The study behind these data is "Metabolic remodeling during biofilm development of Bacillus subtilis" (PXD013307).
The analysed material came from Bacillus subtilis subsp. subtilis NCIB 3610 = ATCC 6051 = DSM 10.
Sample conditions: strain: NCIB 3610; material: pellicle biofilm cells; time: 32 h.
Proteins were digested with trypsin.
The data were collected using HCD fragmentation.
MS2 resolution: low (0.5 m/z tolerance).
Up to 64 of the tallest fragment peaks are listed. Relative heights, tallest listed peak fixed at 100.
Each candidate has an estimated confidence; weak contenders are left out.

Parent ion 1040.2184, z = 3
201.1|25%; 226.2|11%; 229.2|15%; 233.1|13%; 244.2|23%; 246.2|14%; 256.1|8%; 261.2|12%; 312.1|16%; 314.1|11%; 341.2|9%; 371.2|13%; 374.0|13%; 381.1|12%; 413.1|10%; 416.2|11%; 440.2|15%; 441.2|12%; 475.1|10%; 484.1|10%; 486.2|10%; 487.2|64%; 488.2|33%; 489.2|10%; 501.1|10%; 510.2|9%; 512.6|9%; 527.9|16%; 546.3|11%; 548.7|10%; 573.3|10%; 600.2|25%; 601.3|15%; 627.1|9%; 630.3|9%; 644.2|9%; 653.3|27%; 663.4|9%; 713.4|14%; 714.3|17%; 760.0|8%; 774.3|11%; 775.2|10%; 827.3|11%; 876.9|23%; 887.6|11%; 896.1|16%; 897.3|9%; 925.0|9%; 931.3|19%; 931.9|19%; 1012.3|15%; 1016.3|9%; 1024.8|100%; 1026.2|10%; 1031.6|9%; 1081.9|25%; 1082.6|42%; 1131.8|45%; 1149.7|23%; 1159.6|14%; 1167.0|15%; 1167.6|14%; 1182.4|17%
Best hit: VVISGGGDTAVDWANELEPIAASVTVVHRR
Confidence: probable
Elemental formula: C136H220N40O44 | Intensity explained: 22% | Cleavages seen: 5 of 29 | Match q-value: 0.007 | Order not fixed by the main ion series: V1-I3, S4-A10, D12-W13, N15-R30
Fragment ions:
y16 2+: 896.1
y17 2+: 931.9
y19 2+: 1081.9
y20 2+: 1131.8
b3: 312.1
y18 2+ or y9: 1024.8
y21 2+ or b24-H2O 2+: 1167.6